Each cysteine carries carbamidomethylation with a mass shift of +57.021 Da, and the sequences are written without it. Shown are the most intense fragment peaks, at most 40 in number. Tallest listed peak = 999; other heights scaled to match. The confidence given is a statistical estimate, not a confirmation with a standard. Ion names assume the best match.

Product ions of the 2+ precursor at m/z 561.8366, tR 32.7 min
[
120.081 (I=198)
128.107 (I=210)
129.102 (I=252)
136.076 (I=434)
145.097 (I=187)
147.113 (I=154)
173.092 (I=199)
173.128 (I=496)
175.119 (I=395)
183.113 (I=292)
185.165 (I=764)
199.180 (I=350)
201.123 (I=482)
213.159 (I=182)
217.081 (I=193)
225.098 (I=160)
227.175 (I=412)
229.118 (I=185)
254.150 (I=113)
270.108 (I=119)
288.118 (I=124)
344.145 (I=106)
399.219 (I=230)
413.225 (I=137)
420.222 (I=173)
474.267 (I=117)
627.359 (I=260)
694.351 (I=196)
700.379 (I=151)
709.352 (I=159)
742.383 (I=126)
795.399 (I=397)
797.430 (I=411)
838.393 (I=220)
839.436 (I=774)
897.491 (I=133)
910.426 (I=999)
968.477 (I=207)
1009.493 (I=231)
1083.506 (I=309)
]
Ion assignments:
- 129.102: y1-H2O+
- 136.076: immonium Y
- 147.113: y1+
- 199.180: a2+
- 227.175: b2+
- 399.219: y7++
- 700.379: y6+
- 797.430: y7+
Best candidate: ILVPPYVHGK - 90%
Mods: none
Monoisotopic mass: 1121.6597 Da
Matched intensity: 21%
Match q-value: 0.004
Stretches of unproven order: P5-G9

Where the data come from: Experimental condition: organism: Metallosphaera javensis and Candidatus Micrarchaeota ARM-1; material: whole cells; treatment: co-culture with symbiont ARM-1. Proteins were proteolysed with trypsin. The fragmentation method was HCD, and the measurements were made on Orbitrap Exploris 480.